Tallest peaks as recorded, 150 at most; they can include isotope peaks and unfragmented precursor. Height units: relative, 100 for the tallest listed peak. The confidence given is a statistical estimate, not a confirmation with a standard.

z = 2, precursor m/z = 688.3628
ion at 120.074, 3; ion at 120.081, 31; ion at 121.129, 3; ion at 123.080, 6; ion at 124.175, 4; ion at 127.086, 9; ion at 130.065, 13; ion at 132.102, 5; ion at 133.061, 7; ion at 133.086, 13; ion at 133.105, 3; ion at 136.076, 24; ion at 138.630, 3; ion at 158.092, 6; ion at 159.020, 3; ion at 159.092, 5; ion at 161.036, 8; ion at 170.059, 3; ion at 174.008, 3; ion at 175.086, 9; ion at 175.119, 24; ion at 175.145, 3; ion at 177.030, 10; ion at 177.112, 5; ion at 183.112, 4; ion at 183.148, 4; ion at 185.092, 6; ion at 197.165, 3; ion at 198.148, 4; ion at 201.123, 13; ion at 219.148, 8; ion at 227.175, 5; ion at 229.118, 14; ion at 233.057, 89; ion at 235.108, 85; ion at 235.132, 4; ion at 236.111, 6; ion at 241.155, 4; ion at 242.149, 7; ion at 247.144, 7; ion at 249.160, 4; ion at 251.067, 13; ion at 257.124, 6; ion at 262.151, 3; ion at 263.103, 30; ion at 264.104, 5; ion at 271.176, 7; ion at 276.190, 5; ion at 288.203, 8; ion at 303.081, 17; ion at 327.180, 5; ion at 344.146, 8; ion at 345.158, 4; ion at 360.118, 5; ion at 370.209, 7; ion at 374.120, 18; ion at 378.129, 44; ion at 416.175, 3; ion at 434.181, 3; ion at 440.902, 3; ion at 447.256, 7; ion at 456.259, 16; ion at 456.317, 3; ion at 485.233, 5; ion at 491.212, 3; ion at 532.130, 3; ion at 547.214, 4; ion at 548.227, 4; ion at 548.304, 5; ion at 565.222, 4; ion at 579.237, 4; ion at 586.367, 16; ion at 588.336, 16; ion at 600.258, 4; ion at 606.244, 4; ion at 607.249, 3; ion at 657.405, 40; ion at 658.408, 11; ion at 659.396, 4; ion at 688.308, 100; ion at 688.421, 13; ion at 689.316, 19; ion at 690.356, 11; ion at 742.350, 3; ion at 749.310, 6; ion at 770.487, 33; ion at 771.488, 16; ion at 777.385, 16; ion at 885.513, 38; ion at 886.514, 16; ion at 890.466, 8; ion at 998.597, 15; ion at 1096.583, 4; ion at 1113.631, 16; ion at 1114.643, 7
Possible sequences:
- DFDLDIANAILR | 99%
Mass error: -2.4 ppm; Explained intensity: 45%; Protein: PCI domain-containing protein (PTSG_11475, F2UTK3); Location: 34-45; Protein's organism: Salpingoeca rosetta; Neutral mass: 1374.711 Da
Annotation: 120.081 = F immonium, 158.092 = y1-NH3, 175.119 = y1, 201.123 = int(DL-CO), 227.175 = int(IL), 229.118 = int(DL), 235.108 = a2, 236.111 = a2 iso1, 257.124 = int(ANA), 263.103 = b2, 264.104 = b2 iso1, 271.176 = y2-NH3, 288.203 = y2, 344.146 = int(DLD), 360.118 = b3-H2O, 370.209 = int(IANA), 378.129 = b3, 491.212 = b4, 586.367 = y5, 606.244 = b5, 657.405 = y6, 658.408 = y6 iso1, 770.487 = y7, 771.488 = y7 iso1, 885.513 = y8, 886.514 = y8 iso1, 998.597 = y9, 1113.631 = y10, 1114.643 = y10 iso1

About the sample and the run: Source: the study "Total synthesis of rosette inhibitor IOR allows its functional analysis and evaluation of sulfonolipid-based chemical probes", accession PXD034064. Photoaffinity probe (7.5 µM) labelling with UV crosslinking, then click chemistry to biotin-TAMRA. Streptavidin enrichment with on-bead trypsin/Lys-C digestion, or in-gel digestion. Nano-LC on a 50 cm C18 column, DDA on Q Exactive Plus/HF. The peptides result from digestion with trypsin.